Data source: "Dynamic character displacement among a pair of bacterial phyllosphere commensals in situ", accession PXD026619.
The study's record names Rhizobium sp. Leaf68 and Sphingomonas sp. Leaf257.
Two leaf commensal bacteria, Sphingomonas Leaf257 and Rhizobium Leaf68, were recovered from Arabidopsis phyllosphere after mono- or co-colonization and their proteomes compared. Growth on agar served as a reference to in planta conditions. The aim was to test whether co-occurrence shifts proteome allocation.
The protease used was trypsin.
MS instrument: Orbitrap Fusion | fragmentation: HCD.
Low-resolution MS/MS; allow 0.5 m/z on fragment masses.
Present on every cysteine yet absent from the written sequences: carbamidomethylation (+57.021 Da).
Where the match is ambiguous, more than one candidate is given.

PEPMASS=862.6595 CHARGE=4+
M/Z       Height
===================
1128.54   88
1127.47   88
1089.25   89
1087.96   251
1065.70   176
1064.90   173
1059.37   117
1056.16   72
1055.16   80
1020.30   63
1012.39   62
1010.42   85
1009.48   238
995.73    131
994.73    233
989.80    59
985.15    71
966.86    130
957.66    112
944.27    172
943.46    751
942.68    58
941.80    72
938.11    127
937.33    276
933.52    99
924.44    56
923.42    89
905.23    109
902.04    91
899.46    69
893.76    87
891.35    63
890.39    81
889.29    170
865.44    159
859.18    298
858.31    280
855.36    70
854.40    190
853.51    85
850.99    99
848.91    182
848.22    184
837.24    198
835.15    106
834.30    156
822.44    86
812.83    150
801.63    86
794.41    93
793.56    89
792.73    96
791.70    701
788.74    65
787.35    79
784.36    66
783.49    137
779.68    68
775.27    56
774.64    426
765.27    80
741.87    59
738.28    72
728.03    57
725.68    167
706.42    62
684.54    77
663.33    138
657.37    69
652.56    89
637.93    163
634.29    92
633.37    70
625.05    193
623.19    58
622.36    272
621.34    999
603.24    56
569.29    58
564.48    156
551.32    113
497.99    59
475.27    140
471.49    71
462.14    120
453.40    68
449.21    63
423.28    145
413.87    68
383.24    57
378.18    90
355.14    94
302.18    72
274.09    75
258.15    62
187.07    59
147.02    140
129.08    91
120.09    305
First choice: DGIHGATMASADFGEDAEAKRPTVQVGDPFTEK
ID confidence: very strong
Next best: none
Calculated monoisotopic mass: 3446.6049 Da | Mass error: +1.2 ppm | Bonds covered: 12 of 32 | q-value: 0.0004 | Observed mass: 3446.609 Da | Order not shown by the fragments: D1-H4, G5-A6, T7-M8, S10-A11, D16-A19, K20-D28, P29-E32
Fragment annotation: 147.02 = y1; 621.34 = y5; 801.63 = y14++; 994.73 = y18++; 1059.37 = y19++; 1087.96 = y20++; 725.68 = y20+++; 774.64 = y21+++; 889.29 = y25+++; 1009.48 = y29+++; 423.28 = b4; 551.32 = b6; 783.49 = b8; 854.40 = b9; 1012.39 = b11; 1127.47 = b12; 564.48 = b12++; 637.93 = b13++; 943.46 = b28+++; 129.08 = y1-H2O; 603.24 = y5-H2O; 775.27 = y7-H2O; 634.29 = b7-H2O; 765.27 = b8-H2O; 923.42 = b10-H2O; 858.31 = prec-H2O++++; 120.09 = immonium F; 622.36 = y5 isotope; 784.36 = b8 isotope; 855.36 = b9 isotope; 924.44 = b10-H2O isotope